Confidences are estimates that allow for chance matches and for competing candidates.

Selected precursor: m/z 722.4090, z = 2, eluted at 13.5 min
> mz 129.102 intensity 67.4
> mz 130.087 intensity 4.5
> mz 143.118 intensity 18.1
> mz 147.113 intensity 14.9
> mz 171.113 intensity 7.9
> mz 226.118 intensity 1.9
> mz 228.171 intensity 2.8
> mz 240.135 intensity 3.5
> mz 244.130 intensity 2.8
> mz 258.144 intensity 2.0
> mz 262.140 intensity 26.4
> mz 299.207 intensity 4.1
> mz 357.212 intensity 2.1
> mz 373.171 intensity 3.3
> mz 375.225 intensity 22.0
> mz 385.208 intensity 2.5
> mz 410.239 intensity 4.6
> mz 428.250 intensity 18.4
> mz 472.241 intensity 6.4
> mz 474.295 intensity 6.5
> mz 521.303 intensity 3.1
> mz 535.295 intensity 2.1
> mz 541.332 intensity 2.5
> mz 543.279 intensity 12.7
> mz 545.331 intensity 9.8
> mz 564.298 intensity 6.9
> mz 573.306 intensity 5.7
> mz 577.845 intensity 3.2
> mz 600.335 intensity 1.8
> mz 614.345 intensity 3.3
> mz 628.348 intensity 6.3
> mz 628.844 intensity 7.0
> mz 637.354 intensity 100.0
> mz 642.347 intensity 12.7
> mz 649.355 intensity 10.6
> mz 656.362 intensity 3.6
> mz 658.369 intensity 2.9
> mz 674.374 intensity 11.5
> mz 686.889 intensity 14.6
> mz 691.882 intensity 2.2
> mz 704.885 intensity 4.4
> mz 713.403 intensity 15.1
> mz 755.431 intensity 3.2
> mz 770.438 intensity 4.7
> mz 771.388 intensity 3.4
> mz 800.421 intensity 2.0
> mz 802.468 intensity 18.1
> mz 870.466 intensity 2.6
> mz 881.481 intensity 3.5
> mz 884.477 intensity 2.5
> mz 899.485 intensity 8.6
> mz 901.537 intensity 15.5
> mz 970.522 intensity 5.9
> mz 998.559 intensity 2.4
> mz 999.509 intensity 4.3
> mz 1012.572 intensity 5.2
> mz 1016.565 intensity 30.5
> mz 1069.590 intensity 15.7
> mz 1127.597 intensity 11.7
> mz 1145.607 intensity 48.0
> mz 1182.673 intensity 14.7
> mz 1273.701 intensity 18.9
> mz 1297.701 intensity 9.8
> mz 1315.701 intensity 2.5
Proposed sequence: AVKEDVKEAVLDK
Estimated probability: 0.99
Calculated mass: 1442.7981 Da
Precursor error: +3.7 ppm
Explained intensity: 92%
Protein: Large ribosomal subunit protein uL18 (rpl18, Q6LXD4)
Protein positions: 93-105
Organism: Methanococcus maripaludis
Precursor neutral mass: 1442.803 Da
Order taken from the database: none
Marked peaks: 637.35 [y11 2+], 129.10 [y1-H2O], 1145.61 [y10], 1016.57 [y9], 262.14 [y2], 375.23 [y3], 1273.70 [y11], 428.25 [b4], 802.47 [y7], 143.12 [a2], 1069.59 [b10], 901.54 [y8], 713.40 [parent-H2O 2+], 147.11 [y1], 1182.67 [b11], 686.89 [y12 2+], 642.35 [b6], 543.28 [b5], 1127.60 [y10-H2O], 674.37 [y6], 649.36 [b12 2+], 1297.70 [b12], 545.33 [y5], 899.49 [b8], 171.11 [b2], 628.84 [y11-NH3 2+], 564.30 [y10-H2O 2+], 474.30 [y4], 472.24 [VKED internal], 628.35 [y11-H2O 2+], 970.52 [b9], 573.31 [y10 2+], 770.44 [b7], 410.24 [b4-H2O], 130.09 [y1-NH3], 299.21 [b3], 656.36 [y6-H2O], 881.48 [b8-H2O], 240.14 [KE-H2O internal], 373.17 [KED internal], 228.17 [VK internal], 244.13 [y2-H2O], 998.56 [y9-H2O], 357.21 [y3-H2O], 535.30 [b10 2+], 258.14 [KE internal]

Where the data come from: Species listed for the study: Nitratidesulfovibrio vulgaris str. Hildenborough and Methanococcus maripaludis S2. Enzyme used for proteolysis: trypsin. Fragmentation was carried out by HCD, with Orbitrap Exploris 480 as the instrument.